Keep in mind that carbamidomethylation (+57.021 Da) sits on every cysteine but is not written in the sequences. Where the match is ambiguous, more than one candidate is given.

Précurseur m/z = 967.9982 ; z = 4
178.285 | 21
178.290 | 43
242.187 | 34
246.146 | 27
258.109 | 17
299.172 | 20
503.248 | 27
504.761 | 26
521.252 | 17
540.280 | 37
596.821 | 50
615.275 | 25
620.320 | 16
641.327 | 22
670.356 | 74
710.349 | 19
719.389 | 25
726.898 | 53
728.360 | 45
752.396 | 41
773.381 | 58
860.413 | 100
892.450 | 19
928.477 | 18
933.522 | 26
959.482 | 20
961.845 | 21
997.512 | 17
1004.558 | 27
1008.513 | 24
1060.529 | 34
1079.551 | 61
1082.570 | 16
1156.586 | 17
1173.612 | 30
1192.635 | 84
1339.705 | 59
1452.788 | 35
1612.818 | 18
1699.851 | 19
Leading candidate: LGQPQDIANAALFLCSPAASWVSGQILTVSGGGVQELN
Confidence: 90%
Also possible: n/a
Elemental formula: C170H270N46O55S | Calculated monoisotopic mass: 3867.9465 Da | Precursor error: +4.4 ppm | Matched intensity: 53% | Cleavages seen: 16 of 37 | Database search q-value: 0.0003 | Observed mass: 3867.964 Da | Residues the ladder does not order: L1-Q3, P4-I7, A8-A10, P17-I26, G31-V34, Q35-E36, L37-N38
Marked peaks: 246.146 (y2); 258.109 (internal QE); 299.172 (b3); 503.248 (y4); 641.327 (y6-H2O); 752.396 (b7); 773.381 (y8); 860.413 (y9); 959.482 (y10); 1008.513 (b10); 1060.529 (y11); 1079.551 (b11); 1156.586 (y12-NH3); 1173.612 (y12); 1192.635 (b12); 1339.705 (b13); 1452.788 (b14); 1612.818 (b15); 1699.851 (b16)

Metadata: Material from Escherichia coli was analysed. Sample conditions: fraction: peptide SEC fraction 5. The digest was prepared with trypsin. Data were collected with HCD fragmentation on Orbitrap Fusion Lumos.